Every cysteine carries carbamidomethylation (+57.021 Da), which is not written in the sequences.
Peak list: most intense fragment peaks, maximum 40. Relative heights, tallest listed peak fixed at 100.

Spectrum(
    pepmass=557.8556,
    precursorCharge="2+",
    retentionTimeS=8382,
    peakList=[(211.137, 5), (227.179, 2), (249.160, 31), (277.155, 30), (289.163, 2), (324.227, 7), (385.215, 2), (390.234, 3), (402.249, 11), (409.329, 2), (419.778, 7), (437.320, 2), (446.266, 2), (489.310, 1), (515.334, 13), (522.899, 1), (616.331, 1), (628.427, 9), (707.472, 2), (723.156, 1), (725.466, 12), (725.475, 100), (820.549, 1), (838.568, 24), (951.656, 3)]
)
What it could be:
1. YLLPLIIGGR	99%
Modifications: none
Error: +5.0 ppm
Share of listed intensity explained: 46%
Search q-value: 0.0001
Measured neutral mass: 1113.697 Da
What each peak is: a2 249.16, b2 277.16, y5 515.33, y7 725.47, y4 402.25, y6 628.43, y8^2 419.78, internal-LLP 324.23, b3 390.23, y3 289.16, y4-NH3 385.22

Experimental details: Species sampled: Xenopus laevis. Experimental condition: material: chromatin immunoprecipitate from sperm nuclei replicated in egg extract; extract: formaldehyde cross-linked chromatin immunoprecipitation, in-gel tryptic digest. Protein cleavage by trypsin. Instrument | TripleTOF 4600.